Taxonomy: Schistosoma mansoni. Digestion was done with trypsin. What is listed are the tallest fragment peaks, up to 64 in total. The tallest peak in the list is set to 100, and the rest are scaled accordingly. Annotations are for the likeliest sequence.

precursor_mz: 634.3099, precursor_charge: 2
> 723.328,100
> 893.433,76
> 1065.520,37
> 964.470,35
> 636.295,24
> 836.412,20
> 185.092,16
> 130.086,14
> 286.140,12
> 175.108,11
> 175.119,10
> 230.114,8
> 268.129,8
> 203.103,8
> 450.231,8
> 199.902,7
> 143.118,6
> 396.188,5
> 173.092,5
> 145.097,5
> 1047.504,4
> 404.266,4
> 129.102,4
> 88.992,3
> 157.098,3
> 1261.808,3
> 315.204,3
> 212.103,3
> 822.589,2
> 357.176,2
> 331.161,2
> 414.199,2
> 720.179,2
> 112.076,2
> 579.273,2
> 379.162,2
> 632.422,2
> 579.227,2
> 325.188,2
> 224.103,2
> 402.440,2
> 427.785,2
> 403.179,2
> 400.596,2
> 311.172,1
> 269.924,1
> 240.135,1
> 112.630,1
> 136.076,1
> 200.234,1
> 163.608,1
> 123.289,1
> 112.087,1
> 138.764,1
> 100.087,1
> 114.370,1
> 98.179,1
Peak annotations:
723.328 → y7+
893.433 → y9+
1065.520 → y11+
964.470 → y10+
636.295 → y6+
836.412 → y8+
185.092 → b2-H2O+
286.140 → b3-H2O+
175.108 → a2+
175.119 → y1+
230.114 → int(TAG)
203.103 → b2+
450.231 → y4+
173.092 → int(TA)
145.097 → int(TA-CO)
1047.504 → y11-H2O+
212.103 → int(TAG-H2O)
357.176 → b4-H2O+
331.161 → int(TTAG)
414.199 → b5-H2O+
579.273 → y5+
112.087 → immonium R-NH3
Possible identities: {"TTTAGISGESSTR": "99%"}
Elemental formula: C49H86N16O23
Monoisotopic mass: 1266.6052 Da
Precursor mass error: +0.1 ppm
Explained intensity: 80%
Backbone bonds with an ion: 9 of 12
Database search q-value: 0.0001
Protein match: Putative cop9 signalosome complex subunit (A0A3Q0KN54)
Species: Schistosoma mansoni